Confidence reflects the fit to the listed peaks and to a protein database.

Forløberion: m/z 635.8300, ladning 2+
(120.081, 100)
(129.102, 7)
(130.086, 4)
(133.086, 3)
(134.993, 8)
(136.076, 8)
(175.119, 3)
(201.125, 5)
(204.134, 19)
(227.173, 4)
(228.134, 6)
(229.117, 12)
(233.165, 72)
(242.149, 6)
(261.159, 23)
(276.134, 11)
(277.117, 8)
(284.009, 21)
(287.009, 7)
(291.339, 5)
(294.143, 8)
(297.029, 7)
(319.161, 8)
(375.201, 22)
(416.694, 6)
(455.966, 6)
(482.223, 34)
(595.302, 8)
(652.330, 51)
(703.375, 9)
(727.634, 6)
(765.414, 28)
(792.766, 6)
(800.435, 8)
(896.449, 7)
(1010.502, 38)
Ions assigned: F immonium 120.081, a2 233.165, y6 652.330, y9 1010.502, y4 482.223, y7 765.414, b2 261.159, b3 375.201, y2 204.134, y3 319.161, y5 595.302, Y immonium 136.076, y8 896.449, y1-H2O 129.102, internal LN 228.134, y1-NH3 130.086
Top candidate: FLNMLGIYDGK - 0.99
Error: +2.1 ppm | Explained intensity: 74% | Bond coverage: 8 of 10 | Order not shown by the fragments: F1-L2, G10-K11

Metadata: Biological source: Homo sapiens. Fragmentation was done with HCD.